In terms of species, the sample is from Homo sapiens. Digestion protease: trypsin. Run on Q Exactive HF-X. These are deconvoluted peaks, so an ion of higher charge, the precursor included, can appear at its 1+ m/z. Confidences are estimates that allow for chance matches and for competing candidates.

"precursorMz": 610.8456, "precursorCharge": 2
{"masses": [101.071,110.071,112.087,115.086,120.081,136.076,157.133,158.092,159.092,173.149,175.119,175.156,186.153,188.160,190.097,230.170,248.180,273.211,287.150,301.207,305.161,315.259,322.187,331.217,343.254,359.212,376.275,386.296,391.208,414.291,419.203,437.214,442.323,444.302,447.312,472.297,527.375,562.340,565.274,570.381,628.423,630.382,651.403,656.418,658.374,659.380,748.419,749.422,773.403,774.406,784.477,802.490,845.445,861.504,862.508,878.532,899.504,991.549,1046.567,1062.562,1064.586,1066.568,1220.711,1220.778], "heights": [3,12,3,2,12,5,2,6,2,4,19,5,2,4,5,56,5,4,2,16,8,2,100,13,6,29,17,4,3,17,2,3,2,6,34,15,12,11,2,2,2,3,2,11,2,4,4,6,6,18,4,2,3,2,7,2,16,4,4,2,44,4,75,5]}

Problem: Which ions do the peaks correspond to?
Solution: imm Q = 101.07, imm R-NH3 = 112.09, imm F = 120.08, y1-NH3 = 158.09, y1 = 175.12, cleaved tag = 230.17, a1 = 273.21, b1 = 301.21, y2-NH3 = 305.16, y2 = 322.19, a2 = 386.30, b2 = 414.29, y3-H2O = 419.20, y3 = 437.21, b3 = 527.38, y4 = 565.27, a4 = 628.42, b4 = 656.42, b5 = 784.48, b6 = 899.50, b7 = 1046.57

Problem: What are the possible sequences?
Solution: (tmt)-AILEQN(deam)FR (confident, 99%)

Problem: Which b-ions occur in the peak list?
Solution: b1, b2, b3, b4, b5, b6 and b7.

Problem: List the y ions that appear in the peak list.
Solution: y1, y2, y3 and y4.

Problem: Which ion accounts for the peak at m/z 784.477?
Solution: The peak at m/z 784.477 is b5: the first 5 residues (AILEQ), charge 1+.